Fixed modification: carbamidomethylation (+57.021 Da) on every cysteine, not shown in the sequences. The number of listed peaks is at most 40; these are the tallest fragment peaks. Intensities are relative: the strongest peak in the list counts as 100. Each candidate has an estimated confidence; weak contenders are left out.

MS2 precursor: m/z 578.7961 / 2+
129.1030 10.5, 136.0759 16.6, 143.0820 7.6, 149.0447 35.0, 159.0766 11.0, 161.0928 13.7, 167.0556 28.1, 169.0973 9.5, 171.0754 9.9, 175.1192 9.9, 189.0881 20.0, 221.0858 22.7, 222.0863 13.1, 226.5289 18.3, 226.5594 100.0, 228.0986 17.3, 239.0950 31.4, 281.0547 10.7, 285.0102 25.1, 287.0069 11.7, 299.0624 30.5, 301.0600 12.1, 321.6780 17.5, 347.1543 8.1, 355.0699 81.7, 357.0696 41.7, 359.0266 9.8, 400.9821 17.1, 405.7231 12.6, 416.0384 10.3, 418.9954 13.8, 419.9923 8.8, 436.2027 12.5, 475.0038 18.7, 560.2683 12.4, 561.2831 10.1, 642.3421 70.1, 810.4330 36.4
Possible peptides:
  STGTPAPPATEK (90%)
Modifications: none
Theoretical neutral mass: 1155.5772 Da
Explained intensity: 26%
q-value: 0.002
Source protein: DUF2433 domain-containing protein (FOMPIDRAFT_1131613, S8F289)
Order taken from the database: S1-T2, G3-T4, P5-A6, P7-K12
Peak identities: 129.1030 -> y1-H2O; 161.0928 -> a2; 171.0754 -> b2-H2O; 189.0881 -> b2; 228.0986 -> b3-H2O; 321.6780 -> y6^2; 347.1543 -> b4; 405.7231 -> y8^2; 642.3421 -> y6; 810.4330 -> y8

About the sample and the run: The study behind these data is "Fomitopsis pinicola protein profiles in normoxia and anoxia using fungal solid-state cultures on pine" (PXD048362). Species sampled: Fomitopsis pinicola. The enzyme used for digestion was trypsin. Acquired on Orbitrap Exploris 480.